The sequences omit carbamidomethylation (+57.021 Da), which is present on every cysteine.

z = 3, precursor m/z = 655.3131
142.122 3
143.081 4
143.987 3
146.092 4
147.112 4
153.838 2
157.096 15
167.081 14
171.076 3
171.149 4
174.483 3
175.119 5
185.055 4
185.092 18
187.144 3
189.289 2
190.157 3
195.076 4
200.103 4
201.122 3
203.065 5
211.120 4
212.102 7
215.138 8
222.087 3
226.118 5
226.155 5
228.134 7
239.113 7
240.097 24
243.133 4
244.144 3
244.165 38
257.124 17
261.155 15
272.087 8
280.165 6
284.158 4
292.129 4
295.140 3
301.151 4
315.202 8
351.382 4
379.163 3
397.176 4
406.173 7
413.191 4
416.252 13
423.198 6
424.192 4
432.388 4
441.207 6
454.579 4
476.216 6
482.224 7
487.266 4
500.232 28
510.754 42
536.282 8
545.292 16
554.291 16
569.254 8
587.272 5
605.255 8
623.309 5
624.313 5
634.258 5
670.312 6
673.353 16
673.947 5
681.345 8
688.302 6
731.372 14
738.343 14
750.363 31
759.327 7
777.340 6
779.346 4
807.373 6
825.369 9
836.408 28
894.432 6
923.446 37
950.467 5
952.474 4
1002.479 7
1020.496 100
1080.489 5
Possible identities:
  QQPSISDSTPSYQETAPK [near certain]
Modified residues: none
Molecular formula: C83H130N22O33
Share of listed intensity explained: 64%
From protein: Outer membrane beta-barrel domain-containing protein (B9G79_14355, A0A1Z3NAZ9)
Position in protein: 45-62
Species: Bdellovibrio bacteriovorus
Order not fixed by the main ion series: P3-S4, S6-T9
Peak assignments:
m/z 1020.496: y9
m/z 510.754: y9²⁺
m/z 244.165: y2
m/z 923.446: y8
m/z 500.232: PSISD internal
m/z 836.408: y7
m/z 240.097: b2-NH3
m/z 185.092: PS internal
m/z 257.124: b2
m/z 673.353: y6
m/z 554.291: b5
m/z 545.292: y5
m/z 157.096: PS-CO internal
m/z 167.081: PS-H2O internal
m/z 738.343: b7-H2O
m/z 416.252: y4
m/z 825.369: b8-H2O
m/z 315.202: y3
m/z 536.282: b5-H2O
m/z 605.255: PSYQE internal
m/z 239.113: b2-H2O
m/z 1002.479: y9-H2O
m/z 441.207: b4
m/z 476.216: PSYQ internal
m/z 423.198: b4-H2O
m/z 226.118: QP internal
m/z 203.065: SD internal
m/z 226.155: y2-H2O
m/z 623.309: b6-H2O
m/z 292.129: YQ internal
m/z 185.055: SD-H2O internal
m/z 147.112: y1
m/z 379.163: SYQ internal
m/z 201.122: SI internal

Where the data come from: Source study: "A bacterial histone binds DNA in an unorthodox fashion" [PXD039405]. Experimental condition: organism: Bdellovibrio bacteriovorus; material: cells; extract: whole cell extract; method: Q Exactive, HCD, 120 min gradient. The proteins were cleaved with trypsin. Note that fragmentation was by HCD.